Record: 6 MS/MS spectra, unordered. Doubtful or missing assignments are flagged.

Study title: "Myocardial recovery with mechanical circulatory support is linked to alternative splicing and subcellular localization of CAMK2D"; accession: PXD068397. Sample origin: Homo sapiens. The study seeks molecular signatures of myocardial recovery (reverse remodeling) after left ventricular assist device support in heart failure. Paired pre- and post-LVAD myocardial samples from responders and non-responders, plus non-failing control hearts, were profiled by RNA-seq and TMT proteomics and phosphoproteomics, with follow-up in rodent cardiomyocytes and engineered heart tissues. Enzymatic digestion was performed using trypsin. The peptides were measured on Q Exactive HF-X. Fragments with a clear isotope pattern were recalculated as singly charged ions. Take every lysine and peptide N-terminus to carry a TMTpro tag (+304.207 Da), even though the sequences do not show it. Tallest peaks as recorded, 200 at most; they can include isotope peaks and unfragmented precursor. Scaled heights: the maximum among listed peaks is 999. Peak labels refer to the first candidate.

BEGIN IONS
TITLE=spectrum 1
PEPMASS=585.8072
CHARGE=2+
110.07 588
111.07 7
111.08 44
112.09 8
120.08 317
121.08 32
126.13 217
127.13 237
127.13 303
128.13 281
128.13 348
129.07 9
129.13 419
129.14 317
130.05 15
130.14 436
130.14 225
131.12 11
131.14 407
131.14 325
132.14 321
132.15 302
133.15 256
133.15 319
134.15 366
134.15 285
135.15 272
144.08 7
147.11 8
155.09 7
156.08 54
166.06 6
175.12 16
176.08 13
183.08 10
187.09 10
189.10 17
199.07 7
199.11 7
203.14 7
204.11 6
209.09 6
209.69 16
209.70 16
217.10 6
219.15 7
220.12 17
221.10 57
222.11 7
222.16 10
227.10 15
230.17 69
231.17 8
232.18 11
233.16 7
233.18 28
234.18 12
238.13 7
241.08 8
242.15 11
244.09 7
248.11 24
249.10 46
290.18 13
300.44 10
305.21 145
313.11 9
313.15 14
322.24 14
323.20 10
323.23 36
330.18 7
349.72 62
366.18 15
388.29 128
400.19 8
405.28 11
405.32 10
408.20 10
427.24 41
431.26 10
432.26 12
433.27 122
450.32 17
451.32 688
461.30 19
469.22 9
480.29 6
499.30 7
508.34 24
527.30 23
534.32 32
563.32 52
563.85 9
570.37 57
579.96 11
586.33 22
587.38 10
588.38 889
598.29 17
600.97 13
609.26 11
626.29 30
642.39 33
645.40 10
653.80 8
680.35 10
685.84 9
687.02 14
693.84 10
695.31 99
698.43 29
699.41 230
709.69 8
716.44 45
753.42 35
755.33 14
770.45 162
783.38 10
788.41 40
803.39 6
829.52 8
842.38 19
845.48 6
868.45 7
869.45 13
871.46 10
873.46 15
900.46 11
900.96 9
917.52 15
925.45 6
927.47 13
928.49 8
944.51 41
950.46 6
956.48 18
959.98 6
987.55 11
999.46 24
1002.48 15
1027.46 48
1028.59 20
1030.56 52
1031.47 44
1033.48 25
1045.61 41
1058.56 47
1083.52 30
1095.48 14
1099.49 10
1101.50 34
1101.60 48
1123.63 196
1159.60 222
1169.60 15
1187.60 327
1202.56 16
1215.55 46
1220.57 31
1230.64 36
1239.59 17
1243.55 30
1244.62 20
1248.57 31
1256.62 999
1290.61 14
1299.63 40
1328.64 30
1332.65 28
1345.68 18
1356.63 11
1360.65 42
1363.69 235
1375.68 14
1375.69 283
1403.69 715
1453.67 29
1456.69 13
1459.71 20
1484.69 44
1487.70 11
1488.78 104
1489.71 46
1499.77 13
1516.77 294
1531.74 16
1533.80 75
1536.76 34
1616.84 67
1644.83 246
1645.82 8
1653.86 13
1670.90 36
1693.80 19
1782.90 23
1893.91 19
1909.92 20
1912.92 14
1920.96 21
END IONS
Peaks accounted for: none made
Putative peptide: not identified

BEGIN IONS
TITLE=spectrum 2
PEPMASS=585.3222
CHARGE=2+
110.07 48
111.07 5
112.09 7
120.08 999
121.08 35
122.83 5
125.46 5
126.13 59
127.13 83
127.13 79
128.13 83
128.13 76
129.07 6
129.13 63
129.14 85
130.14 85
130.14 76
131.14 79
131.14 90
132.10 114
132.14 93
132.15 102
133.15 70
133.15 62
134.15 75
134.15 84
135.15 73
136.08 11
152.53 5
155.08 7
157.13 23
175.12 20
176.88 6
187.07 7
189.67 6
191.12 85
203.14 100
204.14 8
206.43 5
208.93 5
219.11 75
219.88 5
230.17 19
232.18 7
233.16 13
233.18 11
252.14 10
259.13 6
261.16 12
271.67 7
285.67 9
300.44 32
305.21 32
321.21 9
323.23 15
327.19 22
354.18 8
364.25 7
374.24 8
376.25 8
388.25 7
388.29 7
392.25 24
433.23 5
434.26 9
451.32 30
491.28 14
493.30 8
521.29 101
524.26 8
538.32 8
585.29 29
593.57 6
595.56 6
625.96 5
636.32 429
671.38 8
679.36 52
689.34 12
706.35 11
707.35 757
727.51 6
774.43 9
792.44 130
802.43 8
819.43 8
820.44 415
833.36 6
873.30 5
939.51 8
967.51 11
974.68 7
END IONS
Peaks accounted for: 203.14 y2, 392.25 b1, 521.29 b2, 636.32 b3, 707.35 b4, 820.44 b5, 967.51 b6, 689.34 b4-H2O, 802.43 b5-H2O, 364.25 a1, 493.30 a2, 679.36 a4, 792.44 a5, 939.51 a6, 187.07 internal DA, 191.12 internal FA-CO, 219.11 internal FA, 233.16 internal LF-CO, 261.16 internal LF, 120.08 immonium F, 305.21 whole tag, 126.13 reporter, 127.13 reporter, 127.13 reporter, 128.13 reporter, 128.13 reporter, 129.13 reporter, 129.14 reporter, 130.14 reporter, 130.14 reporter, 131.14 reporter, 131.14 reporter, 132.14 reporter, 132.15 reporter, 133.15 reporter, 133.15 reporter, 134.15 reporter, 134.15 reporter, 135.15 reporter, 121.08 immonium F M+1, 204.14 y2 M+1
Putative peptide: SEDALFAL
Assignment confidence: 80%

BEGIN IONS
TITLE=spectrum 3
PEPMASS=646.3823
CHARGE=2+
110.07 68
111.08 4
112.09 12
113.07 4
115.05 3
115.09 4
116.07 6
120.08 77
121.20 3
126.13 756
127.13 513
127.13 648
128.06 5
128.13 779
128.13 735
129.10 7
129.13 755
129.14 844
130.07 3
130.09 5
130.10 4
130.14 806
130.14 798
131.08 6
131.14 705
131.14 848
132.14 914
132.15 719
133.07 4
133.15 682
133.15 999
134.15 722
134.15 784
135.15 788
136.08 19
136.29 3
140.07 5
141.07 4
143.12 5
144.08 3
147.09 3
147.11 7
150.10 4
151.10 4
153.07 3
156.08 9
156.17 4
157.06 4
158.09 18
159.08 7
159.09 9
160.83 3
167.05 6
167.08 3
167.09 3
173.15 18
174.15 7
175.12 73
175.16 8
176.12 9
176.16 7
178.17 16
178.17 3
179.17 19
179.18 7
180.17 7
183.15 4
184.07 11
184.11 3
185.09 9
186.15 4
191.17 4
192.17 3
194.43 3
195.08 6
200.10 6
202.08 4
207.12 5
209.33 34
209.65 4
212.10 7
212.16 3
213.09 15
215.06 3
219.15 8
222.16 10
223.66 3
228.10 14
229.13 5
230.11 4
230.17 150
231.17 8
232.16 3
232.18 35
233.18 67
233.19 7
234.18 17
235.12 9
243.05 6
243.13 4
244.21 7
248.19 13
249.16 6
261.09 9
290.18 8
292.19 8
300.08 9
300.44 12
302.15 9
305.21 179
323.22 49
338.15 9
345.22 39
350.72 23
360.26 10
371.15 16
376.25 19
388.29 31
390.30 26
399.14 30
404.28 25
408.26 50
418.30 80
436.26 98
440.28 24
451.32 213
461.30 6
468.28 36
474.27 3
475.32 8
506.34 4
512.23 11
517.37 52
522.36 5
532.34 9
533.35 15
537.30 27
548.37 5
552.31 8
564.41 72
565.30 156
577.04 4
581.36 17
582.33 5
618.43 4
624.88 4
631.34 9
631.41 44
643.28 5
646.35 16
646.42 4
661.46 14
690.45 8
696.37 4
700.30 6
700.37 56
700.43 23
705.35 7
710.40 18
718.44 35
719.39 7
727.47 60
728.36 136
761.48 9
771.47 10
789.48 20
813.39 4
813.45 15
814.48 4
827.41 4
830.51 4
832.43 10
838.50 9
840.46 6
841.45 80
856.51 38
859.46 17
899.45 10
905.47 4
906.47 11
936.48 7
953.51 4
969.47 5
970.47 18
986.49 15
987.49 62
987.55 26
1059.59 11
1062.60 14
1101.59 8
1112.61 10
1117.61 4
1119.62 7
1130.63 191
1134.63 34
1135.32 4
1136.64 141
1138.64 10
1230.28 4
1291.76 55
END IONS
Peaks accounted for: none made
Putative peptide: no reliable match

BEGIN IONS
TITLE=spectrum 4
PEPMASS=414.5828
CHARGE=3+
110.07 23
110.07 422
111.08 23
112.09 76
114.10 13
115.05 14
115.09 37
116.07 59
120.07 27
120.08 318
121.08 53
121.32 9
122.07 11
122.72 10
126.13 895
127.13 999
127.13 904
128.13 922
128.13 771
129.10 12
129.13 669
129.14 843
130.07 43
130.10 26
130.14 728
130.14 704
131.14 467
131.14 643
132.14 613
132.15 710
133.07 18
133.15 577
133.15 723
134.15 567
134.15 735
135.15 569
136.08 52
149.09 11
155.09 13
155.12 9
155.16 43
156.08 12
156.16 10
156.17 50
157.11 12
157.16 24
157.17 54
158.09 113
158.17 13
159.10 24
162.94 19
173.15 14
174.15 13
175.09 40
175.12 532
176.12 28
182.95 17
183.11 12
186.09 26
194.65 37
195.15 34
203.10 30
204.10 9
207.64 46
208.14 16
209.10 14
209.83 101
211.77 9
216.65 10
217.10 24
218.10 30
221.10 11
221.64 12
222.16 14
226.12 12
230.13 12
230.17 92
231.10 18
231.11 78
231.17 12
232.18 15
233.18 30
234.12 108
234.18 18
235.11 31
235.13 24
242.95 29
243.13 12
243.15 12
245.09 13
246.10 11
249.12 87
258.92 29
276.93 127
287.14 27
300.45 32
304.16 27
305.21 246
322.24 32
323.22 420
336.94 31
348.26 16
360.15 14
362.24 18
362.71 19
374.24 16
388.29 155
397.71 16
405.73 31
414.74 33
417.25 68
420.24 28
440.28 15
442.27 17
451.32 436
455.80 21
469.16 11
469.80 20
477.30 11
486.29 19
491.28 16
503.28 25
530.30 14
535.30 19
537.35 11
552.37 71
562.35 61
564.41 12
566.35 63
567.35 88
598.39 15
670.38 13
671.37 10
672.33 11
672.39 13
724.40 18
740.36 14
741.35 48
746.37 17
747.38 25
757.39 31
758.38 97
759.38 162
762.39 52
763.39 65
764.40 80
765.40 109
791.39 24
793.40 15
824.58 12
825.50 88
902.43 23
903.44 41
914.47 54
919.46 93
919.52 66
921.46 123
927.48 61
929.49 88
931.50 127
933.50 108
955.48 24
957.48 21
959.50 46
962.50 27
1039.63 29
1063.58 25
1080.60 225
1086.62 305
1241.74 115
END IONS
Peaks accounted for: none made
Putative peptide: unidentified

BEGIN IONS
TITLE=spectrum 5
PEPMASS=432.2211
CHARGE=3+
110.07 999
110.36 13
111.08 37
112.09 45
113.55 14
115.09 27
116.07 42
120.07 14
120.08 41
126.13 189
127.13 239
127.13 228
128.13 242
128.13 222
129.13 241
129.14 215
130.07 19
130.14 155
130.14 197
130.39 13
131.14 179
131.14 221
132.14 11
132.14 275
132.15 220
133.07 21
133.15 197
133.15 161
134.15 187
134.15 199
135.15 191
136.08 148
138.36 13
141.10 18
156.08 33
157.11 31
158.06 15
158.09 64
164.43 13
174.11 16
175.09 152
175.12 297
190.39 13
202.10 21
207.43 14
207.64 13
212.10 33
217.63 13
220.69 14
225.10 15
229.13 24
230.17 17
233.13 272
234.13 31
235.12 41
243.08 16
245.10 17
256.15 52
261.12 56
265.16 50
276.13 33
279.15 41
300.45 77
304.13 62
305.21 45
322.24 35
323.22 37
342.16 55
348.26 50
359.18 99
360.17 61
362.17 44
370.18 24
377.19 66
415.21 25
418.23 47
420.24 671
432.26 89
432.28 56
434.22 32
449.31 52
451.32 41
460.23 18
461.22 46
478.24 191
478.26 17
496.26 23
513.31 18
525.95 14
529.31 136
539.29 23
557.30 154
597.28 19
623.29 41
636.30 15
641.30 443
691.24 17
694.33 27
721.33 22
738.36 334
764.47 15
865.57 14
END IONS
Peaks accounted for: none made
Putative peptide: no reliable match

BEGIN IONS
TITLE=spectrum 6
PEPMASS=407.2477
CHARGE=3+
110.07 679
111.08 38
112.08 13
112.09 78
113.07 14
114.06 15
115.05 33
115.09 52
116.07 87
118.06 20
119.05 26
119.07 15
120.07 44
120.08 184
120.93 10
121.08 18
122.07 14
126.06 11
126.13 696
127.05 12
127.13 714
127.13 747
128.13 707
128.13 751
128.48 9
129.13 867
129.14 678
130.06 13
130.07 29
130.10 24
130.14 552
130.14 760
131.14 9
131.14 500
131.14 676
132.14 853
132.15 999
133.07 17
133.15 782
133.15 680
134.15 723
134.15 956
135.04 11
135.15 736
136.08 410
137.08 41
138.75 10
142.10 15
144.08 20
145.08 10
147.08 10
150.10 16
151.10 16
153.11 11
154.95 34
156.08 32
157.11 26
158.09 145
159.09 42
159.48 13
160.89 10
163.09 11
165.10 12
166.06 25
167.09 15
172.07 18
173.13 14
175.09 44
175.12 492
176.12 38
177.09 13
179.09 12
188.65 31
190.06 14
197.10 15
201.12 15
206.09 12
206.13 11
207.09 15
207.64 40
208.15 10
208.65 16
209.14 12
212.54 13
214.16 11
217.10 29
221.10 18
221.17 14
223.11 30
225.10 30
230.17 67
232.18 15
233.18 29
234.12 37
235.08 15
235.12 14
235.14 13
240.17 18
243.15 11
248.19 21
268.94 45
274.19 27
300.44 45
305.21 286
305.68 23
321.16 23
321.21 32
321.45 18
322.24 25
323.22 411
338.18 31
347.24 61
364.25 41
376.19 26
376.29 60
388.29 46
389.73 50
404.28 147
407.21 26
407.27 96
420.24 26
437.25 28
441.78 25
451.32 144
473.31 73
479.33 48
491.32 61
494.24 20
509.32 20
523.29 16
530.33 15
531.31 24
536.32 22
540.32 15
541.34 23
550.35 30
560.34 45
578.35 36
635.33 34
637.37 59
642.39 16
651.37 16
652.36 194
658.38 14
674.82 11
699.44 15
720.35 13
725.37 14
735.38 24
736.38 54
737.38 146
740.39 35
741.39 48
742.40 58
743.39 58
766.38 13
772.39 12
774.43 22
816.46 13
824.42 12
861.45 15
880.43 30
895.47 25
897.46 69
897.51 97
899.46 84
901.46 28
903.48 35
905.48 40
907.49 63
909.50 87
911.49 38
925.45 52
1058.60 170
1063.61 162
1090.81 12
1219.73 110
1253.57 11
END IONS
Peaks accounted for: none made
Putative peptide: none found